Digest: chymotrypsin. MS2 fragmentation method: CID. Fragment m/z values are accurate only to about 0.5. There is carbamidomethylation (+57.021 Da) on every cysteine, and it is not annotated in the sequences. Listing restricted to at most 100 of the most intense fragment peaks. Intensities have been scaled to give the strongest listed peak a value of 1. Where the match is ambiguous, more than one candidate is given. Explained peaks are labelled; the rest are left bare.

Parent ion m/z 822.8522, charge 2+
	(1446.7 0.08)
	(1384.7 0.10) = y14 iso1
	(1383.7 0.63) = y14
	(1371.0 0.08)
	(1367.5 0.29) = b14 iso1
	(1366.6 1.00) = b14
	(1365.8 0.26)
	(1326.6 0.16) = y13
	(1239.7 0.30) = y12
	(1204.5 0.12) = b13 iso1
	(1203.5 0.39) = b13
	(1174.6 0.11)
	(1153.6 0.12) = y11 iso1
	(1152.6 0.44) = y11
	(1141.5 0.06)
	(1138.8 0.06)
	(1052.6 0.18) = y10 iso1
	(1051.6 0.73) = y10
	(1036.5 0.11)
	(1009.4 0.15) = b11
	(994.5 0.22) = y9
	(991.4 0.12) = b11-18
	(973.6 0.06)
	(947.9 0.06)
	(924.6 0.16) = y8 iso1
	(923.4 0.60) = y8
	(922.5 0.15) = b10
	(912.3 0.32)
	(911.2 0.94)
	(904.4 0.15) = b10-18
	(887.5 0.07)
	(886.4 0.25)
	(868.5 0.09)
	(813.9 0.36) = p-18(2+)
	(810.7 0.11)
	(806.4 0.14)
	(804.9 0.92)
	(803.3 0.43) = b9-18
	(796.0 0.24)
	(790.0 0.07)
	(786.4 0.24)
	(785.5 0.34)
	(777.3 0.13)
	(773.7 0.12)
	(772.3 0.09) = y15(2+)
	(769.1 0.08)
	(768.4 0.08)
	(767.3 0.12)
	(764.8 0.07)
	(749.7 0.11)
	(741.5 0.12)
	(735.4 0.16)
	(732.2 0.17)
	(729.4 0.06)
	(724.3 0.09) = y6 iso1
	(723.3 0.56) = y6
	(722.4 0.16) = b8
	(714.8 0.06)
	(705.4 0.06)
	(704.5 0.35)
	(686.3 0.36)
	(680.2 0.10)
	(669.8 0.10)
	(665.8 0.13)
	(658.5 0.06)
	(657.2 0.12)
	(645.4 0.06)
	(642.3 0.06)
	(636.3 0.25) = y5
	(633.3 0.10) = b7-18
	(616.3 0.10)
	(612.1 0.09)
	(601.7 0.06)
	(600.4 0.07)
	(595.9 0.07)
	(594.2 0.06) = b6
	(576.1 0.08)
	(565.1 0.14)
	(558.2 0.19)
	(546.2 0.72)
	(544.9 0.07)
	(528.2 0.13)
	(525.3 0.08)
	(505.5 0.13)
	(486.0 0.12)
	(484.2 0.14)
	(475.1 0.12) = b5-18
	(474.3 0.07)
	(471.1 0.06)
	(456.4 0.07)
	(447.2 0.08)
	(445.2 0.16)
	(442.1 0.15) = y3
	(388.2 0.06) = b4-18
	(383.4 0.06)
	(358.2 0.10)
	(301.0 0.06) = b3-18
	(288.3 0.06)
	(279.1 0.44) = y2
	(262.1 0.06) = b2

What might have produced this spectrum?
1. TCGSSTGAVTSGHYPY (prob. 99%)

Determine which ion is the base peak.
The peak at m/z 1366.6 comes from b14, that is, the first 14 residues (TCGSSTGAVTSGHY), charge 1+.

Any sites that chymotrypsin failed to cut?
No missed cleavages.

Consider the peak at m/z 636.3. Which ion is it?
The peak at m/z 636.3 is assigned to y5, which represents the last 5 residues (GHYPY), charge 1+.